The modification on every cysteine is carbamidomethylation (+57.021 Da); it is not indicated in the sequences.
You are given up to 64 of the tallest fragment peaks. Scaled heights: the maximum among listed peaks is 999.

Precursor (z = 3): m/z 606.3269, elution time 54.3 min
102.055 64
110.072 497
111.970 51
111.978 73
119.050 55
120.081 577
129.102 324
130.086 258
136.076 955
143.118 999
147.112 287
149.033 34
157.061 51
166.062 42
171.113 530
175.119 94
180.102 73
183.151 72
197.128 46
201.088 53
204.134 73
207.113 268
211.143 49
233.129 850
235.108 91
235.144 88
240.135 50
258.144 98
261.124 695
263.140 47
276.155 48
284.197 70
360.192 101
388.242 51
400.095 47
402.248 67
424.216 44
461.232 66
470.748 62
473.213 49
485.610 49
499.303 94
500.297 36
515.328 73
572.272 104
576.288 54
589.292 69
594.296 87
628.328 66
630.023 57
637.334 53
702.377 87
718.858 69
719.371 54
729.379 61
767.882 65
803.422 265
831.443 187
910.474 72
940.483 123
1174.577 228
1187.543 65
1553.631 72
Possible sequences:
- GILPYVSFHTLQNAEK (0.99)
Molecular formula: C84H129N21O24
Bond coverage: 12 of 15
Measured neutral mass: 1815.959 Da
Stretches of unproven order: G1-I2, S7-F8, N13-A14
Fragment assignments: a2 143.118, imm Y 136.076, PY-CO internal 233.129, PY internal 261.124, imm F 120.081, b2 171.113, imm H 110.072, y1-H2O 129.102, y1 147.112, SF-CO internal 207.113, y7 803.422, y1-NH3 130.086, y10 1174.577, y8 940.483, y5-NH3 572.272, PYV internal 360.192, y2-H2O 258.144, SF internal 235.108, YV-CO internal 235.144, y6 702.377, b3 284.197, y12++ 718.858, y5 589.292, y4 461.232, y11-H2O++ 628.328, imm E 102.055, y8++ 470.748, y11++ 637.334, AE internal 201.088, LP internal 211.143, SFHT internal 473.213, y2 276.155, YV internal 263.140

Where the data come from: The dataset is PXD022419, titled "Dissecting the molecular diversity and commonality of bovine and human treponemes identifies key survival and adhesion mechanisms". Sample details: organism: Treponema pedis; material: cell pellet. Proteins were cut into peptides with trypsin. MS/MS acquired on Q Exactive.